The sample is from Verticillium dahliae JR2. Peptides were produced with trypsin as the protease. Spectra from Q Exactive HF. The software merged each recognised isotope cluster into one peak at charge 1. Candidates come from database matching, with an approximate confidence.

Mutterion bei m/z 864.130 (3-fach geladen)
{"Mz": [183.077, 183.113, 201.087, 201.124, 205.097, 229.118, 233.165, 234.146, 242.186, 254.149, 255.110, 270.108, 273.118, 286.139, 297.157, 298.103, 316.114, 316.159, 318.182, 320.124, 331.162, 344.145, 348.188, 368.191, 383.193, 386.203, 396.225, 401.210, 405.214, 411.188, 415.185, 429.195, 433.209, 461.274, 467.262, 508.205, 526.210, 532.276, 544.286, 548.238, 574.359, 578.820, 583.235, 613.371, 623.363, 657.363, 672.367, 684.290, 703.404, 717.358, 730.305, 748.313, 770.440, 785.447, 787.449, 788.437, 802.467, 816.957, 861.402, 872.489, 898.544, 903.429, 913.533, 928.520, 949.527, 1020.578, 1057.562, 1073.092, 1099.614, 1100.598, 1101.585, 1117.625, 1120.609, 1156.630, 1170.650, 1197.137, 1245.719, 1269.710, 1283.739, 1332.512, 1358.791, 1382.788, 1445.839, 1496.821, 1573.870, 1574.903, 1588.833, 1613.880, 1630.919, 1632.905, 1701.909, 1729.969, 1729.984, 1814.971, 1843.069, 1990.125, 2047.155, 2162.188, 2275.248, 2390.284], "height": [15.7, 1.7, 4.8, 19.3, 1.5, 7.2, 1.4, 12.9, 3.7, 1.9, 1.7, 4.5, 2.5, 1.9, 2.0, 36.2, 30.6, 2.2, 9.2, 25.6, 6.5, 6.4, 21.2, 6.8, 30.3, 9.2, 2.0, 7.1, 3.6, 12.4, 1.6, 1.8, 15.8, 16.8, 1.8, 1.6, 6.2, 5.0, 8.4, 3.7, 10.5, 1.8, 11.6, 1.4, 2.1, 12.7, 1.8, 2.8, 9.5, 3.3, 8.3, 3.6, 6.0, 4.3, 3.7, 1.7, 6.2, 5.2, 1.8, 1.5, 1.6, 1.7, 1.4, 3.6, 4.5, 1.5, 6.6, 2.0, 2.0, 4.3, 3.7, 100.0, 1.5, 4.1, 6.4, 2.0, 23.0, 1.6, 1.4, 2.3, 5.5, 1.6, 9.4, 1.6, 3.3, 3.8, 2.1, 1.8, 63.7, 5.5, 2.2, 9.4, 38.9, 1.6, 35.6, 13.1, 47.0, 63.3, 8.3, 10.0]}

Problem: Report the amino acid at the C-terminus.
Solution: Lysine [K].

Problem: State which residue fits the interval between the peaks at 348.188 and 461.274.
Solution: It works out to 113.086, which fits leucine or isoleucine (L/I) (residue mass 113.084).

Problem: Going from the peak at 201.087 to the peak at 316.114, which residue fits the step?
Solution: Here the gap is 115.027, a match for aspartate (D) with its residue mass of 115.027.

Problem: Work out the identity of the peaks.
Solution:
- b2-H2O, 183.08
- int SL-H2O, 183.11
- b2, 201.09
- int SL, 201.12
- int GF, 205.10
- int DI, 229.12
- y2, 234.15
- int LK, 242.19
- int GGAS, 273.12
- int IDG, 286.14
- b3-H2O, 298.10
- b3, 316.11
- int GFL, 318.18
- int DGF, 320.12
- y3-NH3, 331.16
- int DID, 344.15
- y3, 348.19
- b4-H2O, 411.19
- int ADID, 415.19
- b4, 429.20
- int IDGF, 433.21
- y4, 461.27
- b5-H2O, 526.21
- y5, 574.36
- b6-H2O, 583.24
- y11++, 623.36
- int PAFVEI, 657.36
- y6, 703.40
- b7-H2O, 730.31
- b7, 748.31
- y7-NH3, 785.45
- y15++, 787.45
- y7, 802.47
- b8, 861.40
- y18-NH3++, 913.53
- y8, 949.53
- y9, 1020.58
- y21-NH3++, 1073.09
- y10-H2O, 1099.61
- y10-NH3, 1100.60
- y10, 1117.63
- y11, 1245.72
- y12, 1358.79
- y13, 1445.84
- y16-NH3, 1613.88
- y16, 1630.92
- y17, 1729.98
- y18, 1843.07
- y19, 1990.13
- y20, 2047.16
- y21, 2162.19
- y22, 2275.25
- y23, 2390.28

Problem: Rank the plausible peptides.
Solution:
* EADIDGFLVGGASLKPAFVEIINSK (0.99)

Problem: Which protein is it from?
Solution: Triosephosphate isomerase (BJF96_g1677, A0A2J8EY50), residues 222 to 246.

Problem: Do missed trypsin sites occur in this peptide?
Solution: Count: 0.

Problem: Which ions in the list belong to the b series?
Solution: b2, b3, b4, b7 and b8.

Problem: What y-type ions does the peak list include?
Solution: y2, y3, y4, y5, y6, y7, y8, y9, y10, y11, y12, y13, y15, y16, y17, y18, y19, y20, y21, y22 and y23.